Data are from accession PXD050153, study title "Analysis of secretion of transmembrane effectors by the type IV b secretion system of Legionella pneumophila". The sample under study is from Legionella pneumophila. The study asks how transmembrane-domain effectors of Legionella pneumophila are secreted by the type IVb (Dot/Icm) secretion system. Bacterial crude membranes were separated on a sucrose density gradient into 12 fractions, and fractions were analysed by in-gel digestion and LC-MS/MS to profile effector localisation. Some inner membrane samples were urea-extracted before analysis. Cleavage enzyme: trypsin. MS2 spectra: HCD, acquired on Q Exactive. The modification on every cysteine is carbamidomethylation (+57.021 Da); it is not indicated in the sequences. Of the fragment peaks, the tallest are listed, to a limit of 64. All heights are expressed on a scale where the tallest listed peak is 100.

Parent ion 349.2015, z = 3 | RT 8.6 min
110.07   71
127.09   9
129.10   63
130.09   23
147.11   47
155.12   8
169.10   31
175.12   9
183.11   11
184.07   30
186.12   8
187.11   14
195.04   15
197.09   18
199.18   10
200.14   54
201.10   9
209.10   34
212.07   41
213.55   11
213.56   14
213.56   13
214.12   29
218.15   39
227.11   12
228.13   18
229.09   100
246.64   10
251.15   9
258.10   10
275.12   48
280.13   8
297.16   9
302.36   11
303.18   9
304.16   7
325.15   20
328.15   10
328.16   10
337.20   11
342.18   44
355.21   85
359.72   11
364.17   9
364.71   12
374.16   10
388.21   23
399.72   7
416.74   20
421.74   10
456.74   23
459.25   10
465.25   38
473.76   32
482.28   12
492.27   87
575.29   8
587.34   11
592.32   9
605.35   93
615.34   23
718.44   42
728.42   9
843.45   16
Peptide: VNNLLHHAK (confidence 99%)
PTMs: none; Molecular formula: C46H76N16O12; Theoretical neutral mass: 1044.5829 Da; Matched intensity: 70%; Observed mass: 1044.583 Da; Residues the ladder does not order: none
Labelled peaks: {"110.07": "imm(H)", "129.10": "y1-H2O", "130.09": "y1-NH3", "147.11": "y1", "186.12": "a2", "197.09": "b2-NH3", "200.14": "y2-H2O", "201.10": "internal NN-CO", "209.10": "internal HA", "214.12": "b2", "218.15": "y2", "228.13": "internal NL", "229.09": "internal NN", "246.64": "y4 2+", "251.15": "internal LH", "275.12": "internal HH", "303.18": "y5 2+", "328.16": "b3", "337.20": "y3-H2O", "342.18": "internal NNL", "355.21": "y3", "359.72": "y6 2+", "388.21": "internal LHH", "416.74": "y7 2+", "459.25": "internal LHHA", "465.25": "y8-NH3 2+", "473.76": "y8 2+", "492.27": "y4", "605.35": "y5", "718.44": "y6"}